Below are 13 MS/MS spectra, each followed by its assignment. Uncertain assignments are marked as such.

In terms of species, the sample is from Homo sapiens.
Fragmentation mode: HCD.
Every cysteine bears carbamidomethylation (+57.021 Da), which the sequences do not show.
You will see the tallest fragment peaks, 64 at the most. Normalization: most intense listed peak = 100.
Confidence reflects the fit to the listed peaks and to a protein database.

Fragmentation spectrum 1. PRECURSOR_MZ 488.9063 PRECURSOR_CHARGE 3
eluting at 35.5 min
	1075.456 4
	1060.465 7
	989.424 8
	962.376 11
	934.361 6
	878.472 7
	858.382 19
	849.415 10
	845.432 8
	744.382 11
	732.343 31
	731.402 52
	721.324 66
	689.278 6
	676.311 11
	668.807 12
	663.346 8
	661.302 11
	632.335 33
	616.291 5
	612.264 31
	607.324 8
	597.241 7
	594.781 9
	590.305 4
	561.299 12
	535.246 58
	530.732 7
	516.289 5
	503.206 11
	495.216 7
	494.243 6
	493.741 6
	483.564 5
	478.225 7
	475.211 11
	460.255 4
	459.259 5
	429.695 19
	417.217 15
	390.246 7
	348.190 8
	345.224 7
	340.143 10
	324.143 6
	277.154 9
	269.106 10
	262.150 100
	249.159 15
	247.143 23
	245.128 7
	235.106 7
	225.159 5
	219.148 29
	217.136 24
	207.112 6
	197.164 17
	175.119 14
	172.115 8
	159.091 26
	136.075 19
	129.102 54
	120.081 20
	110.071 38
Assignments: 175.12 -> y1 +R, 262.15 -> y2 +S, 478.23 -> y4 +TD, 535.25 -> y5 +G, 721.32 -> y6 +W, 858.38 -> y7 +H, 429.70 -> y7^2+, 989.42 -> y8 +M, 495.22 -> y8^2+, 1060.47 -> y9 +A, 530.73 -> y9^2+, 612.26 -> y10^2+ +Y, 668.81 -> y11^2+ +I, 607.32 -> b5, 744.38 -> b6 +H, 494.24 -> b8^2+ +WG, 225.16 -> b2-NH3, 459.26 -> b4-NH3, 590.31 -> b5-NH3, 207.11 -> int(YA-CO), 235.11 -> int(YA), 249.16 -> int(IY-CO), 269.11 -> int(MH), 277.15 -> int(IY), 324.14 -> int(HW), 340.14 -> int(AMH), 348.19 -> int(IYA), 503.21 -> int(YAMH), 110.07 -> Imm-H, 136.08 -> Imm-Y, 159.09 -> Imm-W
Suggested sequence: KIYAMHWGTDSR, probability 99%

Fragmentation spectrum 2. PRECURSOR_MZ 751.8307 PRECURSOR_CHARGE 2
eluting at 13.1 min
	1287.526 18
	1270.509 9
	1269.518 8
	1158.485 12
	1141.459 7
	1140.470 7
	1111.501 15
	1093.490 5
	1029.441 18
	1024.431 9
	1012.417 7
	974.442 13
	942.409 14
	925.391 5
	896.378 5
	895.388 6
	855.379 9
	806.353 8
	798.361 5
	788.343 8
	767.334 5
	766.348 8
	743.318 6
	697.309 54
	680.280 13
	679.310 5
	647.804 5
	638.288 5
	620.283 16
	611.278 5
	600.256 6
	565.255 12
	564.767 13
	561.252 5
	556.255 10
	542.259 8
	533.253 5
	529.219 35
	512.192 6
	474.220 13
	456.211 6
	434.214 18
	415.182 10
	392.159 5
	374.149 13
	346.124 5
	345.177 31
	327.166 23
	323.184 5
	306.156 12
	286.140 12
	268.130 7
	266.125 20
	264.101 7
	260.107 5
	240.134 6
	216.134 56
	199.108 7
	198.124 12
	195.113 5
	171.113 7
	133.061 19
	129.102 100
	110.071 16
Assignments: 133.06 -> y1 +N, 264.10 -> y2 +M, 392.16 -> y3 +Q, 529.22 -> y4 +H, 600.26 -> y5 +A, 697.31 -> y6 +P, 798.36 -> y7 +T, 855.38 -> y8 +G, 942.41 -> y9 +S, 1029.44 -> y10 +S, 1158.49 -> y11 +E, 1287.53 -> y12 +E, 216.13 -> b2 +SK, 345.18 -> b3 +E, 474.22 -> b4 +E, 561.25 -> b5 +S, 806.35 -> b8 +SGT, 974.44 -> b10 +PA, 1111.50 -> b11 +H, 556.26 -> b11^2+, 620.28 -> b12^2+ +Q, 374.15 -> y3-H2O, 512.19 -> y4-NH3, 680.28 -> y6-NH3, 925.39 -> y9-NH3, 1012.42 -> y10-NH3, 1140.47 -> y11-H2O, 1141.46 -> y11-NH3, 1269.52 -> y12-H2O, 1270.51 -> y12-NH3, 198.12 -> b2-H2O, 199.11 -> b2-NH3, 327.17 -> b3-H2O, 456.21 -> b4-H2O, 788.34 -> b8-H2O, 1093.49 -> b11-H2O, 611.28 -> b12-H2O^2+, 533.25 -> a5, 743.32 -> parent-NH3^2+, 260.11 -> int(QM), 266.13 -> int(HQ), 306.16 -> int(PAH), 346.12 -> int(EES), 434.21 -> int(PAHQ), 565.26 -> int(PAHQM), 110.07 -> Imm-H
Suggested sequence: SKEESSGTPAHQMN, probability 99%

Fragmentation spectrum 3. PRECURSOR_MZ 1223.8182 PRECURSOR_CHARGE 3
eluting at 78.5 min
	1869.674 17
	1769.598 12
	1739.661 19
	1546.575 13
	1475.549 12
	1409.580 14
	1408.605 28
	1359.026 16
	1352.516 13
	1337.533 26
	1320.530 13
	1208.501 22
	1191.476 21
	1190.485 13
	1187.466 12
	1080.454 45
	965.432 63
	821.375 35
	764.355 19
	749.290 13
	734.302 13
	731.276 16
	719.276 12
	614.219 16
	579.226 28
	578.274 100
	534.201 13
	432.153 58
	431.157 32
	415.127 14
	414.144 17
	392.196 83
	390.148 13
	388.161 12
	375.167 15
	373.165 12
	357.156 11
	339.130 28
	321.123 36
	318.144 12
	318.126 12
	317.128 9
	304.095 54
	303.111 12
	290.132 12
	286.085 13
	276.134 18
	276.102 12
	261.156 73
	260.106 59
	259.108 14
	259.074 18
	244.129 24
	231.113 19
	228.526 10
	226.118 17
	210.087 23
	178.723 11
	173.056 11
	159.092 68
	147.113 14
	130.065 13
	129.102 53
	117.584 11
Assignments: 147.11 -> y1 +K, 261.16 -> y2 +N, 392.20 -> y3 +M, 578.27 -> y4 +W, 764.36 -> y5 +W, 821.38 -> y6 +G, 965.43 -> y8 +GS, 1080.45 -> y9 +D, 1208.50 -> y10 +Q, 1337.53 -> y11 +E, 1408.61 -> y12 +A, 1739.66 -> y15 +GNC, 1359.03 -> y23^2+, 173.06 -> b2 +N(+0.98)G, 304.10 -> b3 +M, 432.15 -> b4 +Q, 579.23 -> b5 +F, 1546.58 -> b27^2+, 129.10 -> y1-H2O, 244.13 -> y2-NH3, 375.17 -> y3-NH3, 1190.49 -> y10-H2O, 1191.48 -> y10-NH3, 1320.53 -> y11-NH3, 286.09 -> b3-H2O, 414.14 -> b4-H2O, 415.13 -> b4-NH3, 749.29 -> b7-H2O, 276.10 -> a3, 260.11 -> int(MQ), 276.13 -> int(QF), 290.13 -> int(WM-CO), 317.13 -> int(GMQ), 318.13 -> int(WM), 373.17 -> int(WW), 388.16 -> int(GSGW), 159.09 -> Imm-W
Suggested sequence: N(+0.98)GMQFSTWDNDNDKFEGNCAEQDGSGWWMNK, probability 98%

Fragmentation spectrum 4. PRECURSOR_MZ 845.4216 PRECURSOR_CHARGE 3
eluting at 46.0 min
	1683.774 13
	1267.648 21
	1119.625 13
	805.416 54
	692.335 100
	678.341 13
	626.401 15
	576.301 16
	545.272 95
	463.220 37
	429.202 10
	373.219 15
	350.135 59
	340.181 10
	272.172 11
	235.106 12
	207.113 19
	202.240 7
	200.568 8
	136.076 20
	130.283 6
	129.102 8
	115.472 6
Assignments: 272.17 -> y2 +PR, 373.22 -> y3 +T, 545.27 -> y5 +GD, 692.34 -> y6 +F, 805.42 -> y7 +L, 1267.65 -> b9, 207.11 -> int(AY-CO), 235.11 -> int(AY), 350.14 -> int(AYD), 463.22 -> int(AYDI), 136.08 -> Imm-Y
Suggested sequence: RKFYCQDIRAYDILFGDTPR, probability 90%

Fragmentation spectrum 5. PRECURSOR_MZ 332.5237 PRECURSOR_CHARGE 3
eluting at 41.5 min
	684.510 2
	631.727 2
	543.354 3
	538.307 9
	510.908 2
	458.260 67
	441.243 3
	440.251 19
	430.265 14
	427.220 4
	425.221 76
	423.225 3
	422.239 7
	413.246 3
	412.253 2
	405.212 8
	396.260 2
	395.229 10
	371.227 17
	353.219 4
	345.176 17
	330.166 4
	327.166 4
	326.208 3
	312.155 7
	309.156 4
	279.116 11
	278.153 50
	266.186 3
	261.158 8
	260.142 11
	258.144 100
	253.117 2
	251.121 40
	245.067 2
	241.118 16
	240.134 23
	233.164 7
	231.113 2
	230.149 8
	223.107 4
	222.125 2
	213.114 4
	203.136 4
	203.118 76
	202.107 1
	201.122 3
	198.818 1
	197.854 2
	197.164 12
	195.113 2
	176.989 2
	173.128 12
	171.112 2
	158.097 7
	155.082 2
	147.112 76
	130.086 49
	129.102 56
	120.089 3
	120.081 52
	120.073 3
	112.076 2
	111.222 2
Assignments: 147.11 -> y1 +K, 278.15 -> y2 +M, 425.22 -> y3 +F, 213.11 -> y3^2+, 538.31 -> y4 +I, 258.14 -> b2 +KE, 345.18 -> b3 +S, 458.26 -> b4 +L, 129.10 -> y1-H2O, 130.09 -> y1-NH3, 260.14 -> y2-H2O, 240.13 -> b2-H2O, 241.12 -> b2-NH3, 327.17 -> b3-H2O, 440.25 -> b4-H2O, 230.15 -> a2, 430.27 -> a4, 173.13 -> int(SL-CO), 201.12 -> int(SL), 233.16 -> int(IF-CO), 251.12 -> int(FM-CO), 261.16 -> int(IF), 279.12 -> int(FM), 312.16 -> int(ESL-H2O), 330.17 -> int(ESL), 120.08 -> Imm-F
Suggested sequence: KESLIFMK, probability 99%

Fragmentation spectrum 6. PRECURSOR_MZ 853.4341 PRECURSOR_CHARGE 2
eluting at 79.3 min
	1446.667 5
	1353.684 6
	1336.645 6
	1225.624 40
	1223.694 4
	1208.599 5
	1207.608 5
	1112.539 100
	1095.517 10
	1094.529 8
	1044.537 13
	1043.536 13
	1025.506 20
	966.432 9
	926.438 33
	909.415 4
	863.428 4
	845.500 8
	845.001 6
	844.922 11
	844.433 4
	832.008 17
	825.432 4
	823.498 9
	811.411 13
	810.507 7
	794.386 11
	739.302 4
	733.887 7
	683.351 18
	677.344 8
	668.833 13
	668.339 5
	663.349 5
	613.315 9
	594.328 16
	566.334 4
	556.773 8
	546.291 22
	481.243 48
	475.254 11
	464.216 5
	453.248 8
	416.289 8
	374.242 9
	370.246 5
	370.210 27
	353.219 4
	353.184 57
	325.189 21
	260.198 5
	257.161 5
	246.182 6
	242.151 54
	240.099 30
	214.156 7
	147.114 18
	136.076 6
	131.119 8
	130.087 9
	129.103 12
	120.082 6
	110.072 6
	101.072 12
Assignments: 147.11 -> y1 +K, 260.20 -> y2 +L, 374.24 -> y3 +N, 546.29 -> y5 +GD, 683.35 -> y6 +H, 811.41 -> y7 +Q, 926.44 -> y8 +D, 1025.51 -> y9 +V, 1112.54 -> y10 +S, 556.77 -> y10^2+, 1225.62 -> y11 +I, 613.32 -> y11^2+, 1353.68 -> y12 +Q, 677.34 -> y12^2+, 733.89 -> y13^2+ +L, 240.10 -> b2 +(-17.03)-QQ, 353.18 -> b3 +L, 481.24 -> b4 +Q, 594.33 -> b5 +I, 1446.67 -> b13, 129.10 -> y1-H2O, 130.09 -> y1-NH3, 794.39 -> y7-NH3, 909.42 -> y8-NH3, 1094.53 -> y10-H2O, 1095.52 -> y10-NH3, 1207.61 -> y11-H2O, 1208.60 -> y11-NH3, 1336.65 -> y12-NH3, 668.34 -> y12-H2O^2+, 668.83 -> y12-NH3^2+, 464.22 -> b4-NH3, 663.35 -> b6-H2O, 325.19 -> a3, 453.25 -> a4, 566.33 -> a5, 844.43 -> parent-H2O^2+, 844.92 -> parent-NH3^2+, 214.16 -> int(QL-CO), 242.15 -> int(QL), 370.21 -> int(QLQ), 101.07 -> Imm-Q, 110.07 -> Imm-H
Suggested sequence: (-17.03)-QQLQISVDQHGDNLK, probability 99%

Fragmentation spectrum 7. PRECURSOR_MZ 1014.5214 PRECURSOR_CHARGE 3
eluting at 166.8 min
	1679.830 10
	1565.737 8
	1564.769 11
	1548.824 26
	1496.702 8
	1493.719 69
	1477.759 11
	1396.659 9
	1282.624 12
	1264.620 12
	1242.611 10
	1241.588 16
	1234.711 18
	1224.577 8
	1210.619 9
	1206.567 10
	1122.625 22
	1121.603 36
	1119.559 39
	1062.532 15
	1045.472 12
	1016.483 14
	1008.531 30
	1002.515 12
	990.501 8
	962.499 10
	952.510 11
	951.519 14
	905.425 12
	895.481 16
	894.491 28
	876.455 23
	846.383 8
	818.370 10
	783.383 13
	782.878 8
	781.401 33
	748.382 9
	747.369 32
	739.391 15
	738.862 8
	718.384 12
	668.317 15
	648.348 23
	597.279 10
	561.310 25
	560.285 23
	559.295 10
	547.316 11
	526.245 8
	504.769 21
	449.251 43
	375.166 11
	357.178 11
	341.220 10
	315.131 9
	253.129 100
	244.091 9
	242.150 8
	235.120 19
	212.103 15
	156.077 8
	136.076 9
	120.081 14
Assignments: 156.08 -> y1 +H, 253.13 -> y2 +P, 449.25 -> y4 +PV, 648.35 -> y6 +AQ, 876.46 -> y8 +EV, 1062.53 -> y9 +W, 1119.56 -> y10 +G, 560.29 -> y10^2+, 1282.62 -> y11 +Y, 1396.66 -> y12 +N, 1493.72 -> y13 +P, 747.37 -> y13^2+, 1564.77 -> y14 +A, 782.88 -> y14^2+, 526.25 -> b4, 597.28 -> b5 +A, 668.32 -> b6 +A, 781.40 -> b7 +L, 894.49 -> b8 +L, 951.52 -> b9 +G, 1008.53 -> b10 +G, 504.77 -> b10^2+, 1121.60 -> b11 +L, 561.31 -> b11^2+, 1234.71 -> b12 +I, 1477.76 -> b14 +QD, 739.39 -> b14^2+, 1548.82 -> b15 +A, 990.50 -> b19^2+, 235.12 -> y2-H2O, 1264.62 -> y11-H2O, 738.86 -> y13-NH3^2+, 212.10 -> int(PN), 242.15 -> int(IQ), 244.09 -> int(QD), 315.13 -> int(QDA), 341.22 -> int(LLGG), 357.18 -> int(IQD), 375.17 -> int(PNY), 136.08 -> Imm-Y, 783.38 -> y14^2+ isotope
Suggested sequence: LM(+15.99)HQAALLGGLIQDAPNYGWEVAQPVPH, probability 99%

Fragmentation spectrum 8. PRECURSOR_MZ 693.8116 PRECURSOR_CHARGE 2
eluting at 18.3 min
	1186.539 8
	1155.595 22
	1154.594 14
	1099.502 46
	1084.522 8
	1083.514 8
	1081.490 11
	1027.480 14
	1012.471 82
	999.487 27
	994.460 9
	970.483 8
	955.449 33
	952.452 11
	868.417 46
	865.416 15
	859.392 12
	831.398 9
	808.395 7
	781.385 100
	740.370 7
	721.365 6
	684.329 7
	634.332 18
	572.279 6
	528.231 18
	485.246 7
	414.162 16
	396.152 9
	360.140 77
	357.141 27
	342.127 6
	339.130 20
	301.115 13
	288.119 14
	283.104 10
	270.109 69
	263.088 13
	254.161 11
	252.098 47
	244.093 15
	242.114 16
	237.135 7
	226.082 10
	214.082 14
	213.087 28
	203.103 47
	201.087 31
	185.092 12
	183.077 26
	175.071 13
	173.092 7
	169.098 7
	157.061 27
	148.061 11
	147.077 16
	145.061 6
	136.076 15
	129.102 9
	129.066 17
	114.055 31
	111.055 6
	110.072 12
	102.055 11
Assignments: 148.06 -> y1 +E, 263.09 -> y2 +D, 360.14 -> y3 +P, 528.23 -> y5 +PA, 684.33 -> y6 +R, 781.39 -> y7 +P, 868.42 -> y8 +S, 955.45 -> y9 +S, 1012.47 -> y10 +G, 1099.50 -> y11 +S, 1186.54 -> y12 +S, 114.06 -> b1 +(+42.01)-A, 201.09 -> b2 +S, 288.12 -> b3 +S, 859.39 -> b9, 1027.48 -> b11 +PA, 342.13 -> y3-H2O, 994.46 -> y10-H2O, 1081.49 -> y11-H2O, 183.08 -> b2-H2O, 270.11 -> b3-H2O, 357.14 -> b4-H2O, 414.16 -> b5-H2O, 173.09 -> a2, 831.40 -> a9, 999.49 -> a11, 145.06 -> int(SG), 147.08 -> int(SS-CO), 157.06 -> int(SS-H2O), 169.10 -> int(PA), 175.07 -> int(SS), 185.09 -> int(SP), 213.09 -> int(PD), 254.16 -> int(PR), 634.33 -> int(PRPAPD), 102.06 -> Imm-E
Suggested sequence: (+42.01)-ASSSGSSPRPAPDE, probability 99%

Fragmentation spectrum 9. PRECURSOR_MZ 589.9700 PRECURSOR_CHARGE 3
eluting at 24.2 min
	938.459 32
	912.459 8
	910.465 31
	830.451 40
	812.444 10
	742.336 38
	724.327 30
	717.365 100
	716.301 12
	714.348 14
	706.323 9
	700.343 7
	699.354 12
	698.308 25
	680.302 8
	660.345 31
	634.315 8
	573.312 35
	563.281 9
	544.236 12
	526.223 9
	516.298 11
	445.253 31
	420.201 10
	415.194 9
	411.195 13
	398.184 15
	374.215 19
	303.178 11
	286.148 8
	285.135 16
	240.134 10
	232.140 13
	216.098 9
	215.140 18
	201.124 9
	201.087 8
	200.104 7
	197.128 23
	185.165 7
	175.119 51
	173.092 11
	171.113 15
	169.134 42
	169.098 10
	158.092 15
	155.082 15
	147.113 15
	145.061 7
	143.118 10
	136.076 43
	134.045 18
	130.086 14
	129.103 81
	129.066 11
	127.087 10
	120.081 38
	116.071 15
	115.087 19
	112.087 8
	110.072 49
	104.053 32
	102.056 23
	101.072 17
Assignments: 175.12 -> y1 +R, 232.14 -> y2 +G, 303.18 -> y3 +A, 374.22 -> y4 +A, 445.25 -> y5 +A, 573.31 -> y7 +GA, 660.35 -> y8 +S, 717.37 -> y9 +G, 830.45 -> y10 +L, 415.19 -> b3 +EER, 544.24 -> b4 +E, 742.34 -> b6 +PT, 420.20 -> b7^2+ +P, 938.46 -> b8 +V, 158.09 -> y1-NH3, 286.15 -> y3-NH3, 699.35 -> y9-H2O, 700.34 -> y9-NH3, 812.44 -> y10-H2O, 526.22 -> b4-H2O, 724.33 -> b6-H2O, 411.20 -> b7-H2O^2+, 102.06 -> a1, 714.35 -> a6, 910.47 -> a8, 101.07 -> int(GA-CO), 129.07 -> int(GA), 143.12 -> int(LG-CO), 145.06 -> int(GS), 169.13 -> int(PV-CO), 171.11 -> int(LG), 197.13 -> int(PV), 200.10 -> int(GAA), 216.10 -> int(SGA), 112.09 -> Imm-R-NH3
Suggested sequence: EEREPTPVLGSGAAAAGR, probability 99%

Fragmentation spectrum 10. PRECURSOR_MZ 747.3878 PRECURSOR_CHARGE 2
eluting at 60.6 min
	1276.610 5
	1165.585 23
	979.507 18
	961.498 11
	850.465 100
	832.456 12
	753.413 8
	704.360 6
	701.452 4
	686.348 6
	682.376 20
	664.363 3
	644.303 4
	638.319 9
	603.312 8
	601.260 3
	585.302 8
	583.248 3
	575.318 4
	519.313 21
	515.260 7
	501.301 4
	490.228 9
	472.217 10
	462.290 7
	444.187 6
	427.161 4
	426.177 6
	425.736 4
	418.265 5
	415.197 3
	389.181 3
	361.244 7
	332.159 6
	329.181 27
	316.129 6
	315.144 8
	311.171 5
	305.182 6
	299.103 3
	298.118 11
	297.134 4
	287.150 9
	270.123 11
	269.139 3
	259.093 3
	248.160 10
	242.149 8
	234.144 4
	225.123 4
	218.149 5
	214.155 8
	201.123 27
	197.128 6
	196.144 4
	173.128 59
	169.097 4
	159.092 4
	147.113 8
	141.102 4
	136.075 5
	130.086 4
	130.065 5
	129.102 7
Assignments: 147.11 -> y1 +K, 248.16 -> y2 +T, 361.24 -> y3 +L, 462.29 -> y4 +T, 519.31 -> y5 +G, 682.38 -> y6 +Y, 753.41 -> y7 +A, 850.47 -> y8 +P, 425.74 -> y8^2+, 979.51 -> y9 +E, 1165.59 -> y10 +W, 201.12 -> b2 +SL, 329.18 -> b3 +Q, 515.26 -> b4 +W, 644.30 -> b5 +E, 129.10 -> y1-H2O, 130.09 -> y1-NH3, 501.30 -> y5-H2O, 664.36 -> y6-H2O, 832.46 -> y8-H2O, 961.50 -> y9-H2O, 1276.61 -> y11-NH3, 638.32 -> y11-H2O^2+, 311.17 -> b3-H2O, 173.13 -> a2, 141.10 -> int(PA-CO), 169.10 -> int(PA), 214.16 -> int(LQ-CO), 242.15 -> int(LQ), 287.15 -> int(QW-CO), 298.12 -> int(WE-H2O), 315.14 -> int(QW), 316.13 -> int(WE), 332.16 -> int(PAY), 389.18 -> int(PAYG), 426.18 -> int(QWE-H2O), 444.19 -> int(QWE), 490.23 -> int(PAYGT), 603.31 -> int(PAYGTL), 136.08 -> Imm-Y, 159.09 -> Imm-W
Suggested sequence: SLQWEPAYGTLTK, probability 99%

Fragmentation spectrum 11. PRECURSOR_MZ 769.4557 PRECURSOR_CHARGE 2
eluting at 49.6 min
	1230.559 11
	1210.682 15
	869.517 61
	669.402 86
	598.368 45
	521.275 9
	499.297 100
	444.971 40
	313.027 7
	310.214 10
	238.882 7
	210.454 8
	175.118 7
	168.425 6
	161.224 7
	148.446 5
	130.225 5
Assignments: 175.12 -> y1 +R, 499.30 -> y5, 598.37 -> y6 +V, 1210.68 -> y13, 669.40 -> b7, 869.52 -> b9 +TV, 310.21 -> b3-H2O
Suggested sequence: LTLGGNLTVAVGPLGR, probability 90%

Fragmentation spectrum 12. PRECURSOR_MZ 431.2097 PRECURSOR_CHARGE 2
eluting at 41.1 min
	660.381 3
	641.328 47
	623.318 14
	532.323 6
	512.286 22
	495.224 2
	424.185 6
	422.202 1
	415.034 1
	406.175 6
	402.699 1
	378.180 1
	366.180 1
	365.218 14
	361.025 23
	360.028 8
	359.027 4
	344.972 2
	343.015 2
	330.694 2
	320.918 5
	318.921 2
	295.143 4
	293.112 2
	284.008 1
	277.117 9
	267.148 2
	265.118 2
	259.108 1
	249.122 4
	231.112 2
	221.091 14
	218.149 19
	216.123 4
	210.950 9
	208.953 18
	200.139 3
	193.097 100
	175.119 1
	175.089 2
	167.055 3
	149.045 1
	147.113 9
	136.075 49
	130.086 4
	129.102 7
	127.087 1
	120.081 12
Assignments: 147.11 -> y1 +K, 218.15 -> y2 +A, 365.22 -> y3 +F, 512.29 -> y4 +F, 641.33 -> y5 +E, 402.70 -> y6^2+ +Y, 221.09 -> b2 +GY, 129.10 -> y1-H2O, 130.09 -> y1-NH3, 200.14 -> y2-H2O, 623.32 -> y5-H2O, 193.10 -> a2, 422.20 -> parent-H2O^2+, 249.12 -> int(EF-CO), 259.11 -> int(EF-H2O), 265.12 -> int(YE-CO), 267.15 -> int(FF-CO), 277.12 -> int(EF), 293.11 -> int(YE), 295.14 -> int(FF), 366.18 -> int(FFA), 406.18 -> int(EFF-H2O), 424.19 -> int(EFF), 495.22 -> int(EFFA), 120.08 -> Imm-F, 136.08 -> Imm-Y
Suggested sequence: GYEFFAK, probability 99%

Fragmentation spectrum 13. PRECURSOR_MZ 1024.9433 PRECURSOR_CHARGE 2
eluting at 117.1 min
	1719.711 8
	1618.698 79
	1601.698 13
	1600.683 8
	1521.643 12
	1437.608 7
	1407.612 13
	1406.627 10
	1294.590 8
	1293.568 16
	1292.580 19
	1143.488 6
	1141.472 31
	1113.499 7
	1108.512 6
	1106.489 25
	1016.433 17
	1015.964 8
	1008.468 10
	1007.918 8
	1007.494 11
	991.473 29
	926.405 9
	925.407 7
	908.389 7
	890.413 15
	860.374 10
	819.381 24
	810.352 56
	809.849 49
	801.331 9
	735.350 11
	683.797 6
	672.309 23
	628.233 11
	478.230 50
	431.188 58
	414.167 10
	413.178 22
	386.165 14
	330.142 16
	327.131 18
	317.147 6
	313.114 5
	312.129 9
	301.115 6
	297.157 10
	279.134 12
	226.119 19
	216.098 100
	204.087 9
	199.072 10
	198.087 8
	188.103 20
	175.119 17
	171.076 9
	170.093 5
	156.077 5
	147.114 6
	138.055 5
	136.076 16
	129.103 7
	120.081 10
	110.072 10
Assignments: 478.23 -> y4, 672.31 -> y6 +GH, 819.38 -> y7 +F, 890.41 -> y8 +A, 991.47 -> y9 +T, 1106.49 -> y10 +D, 1292.58 -> y11 +W, 1406.63 -> y12 +N, 1521.64 -> y13 +N(+0.98), 1618.70 -> y14 +P, 809.85 -> y14^2+, 860.37 -> y15^2+ +T, 216.10 -> b2 +NT, 330.14 -> b3 +N, 431.19 -> b4 +T, 1600.68 -> y14-H2O, 801.33 -> y14-NH3^2+, 908.39 -> y16-H2O^2+, 198.09 -> b2-H2O, 199.07 -> b2-NH3, 312.13 -> b3-H2O, 313.11 -> b3-NH3, 413.18 -> b4-H2O, 414.17 -> b4-NH3, 925.41 -> b17-H2O^2+, 188.10 -> a2, 1016.43 -> parent-NH3^2+, 226.12 -> int(PQ), 297.16 -> int(PQA), 317.15 -> int(TNT), 327.13 -> int(PN(+0.98)N), 628.23 -> int(PN(+0.98)NWD), 110.07 -> Imm-H, 120.08 -> Imm-F, 136.08 -> Imm-Y, 810.35 -> y14^2+ isotope, 1601.70 -> y14-H2O isotope
Suggested sequence: NTNTPN(+0.98)NWDTAFGHPQAY, probability 55%; else NTNTPNN(+0.98)WDTAFGHPQAY, probability 40%
The peaks do not settle the modification site.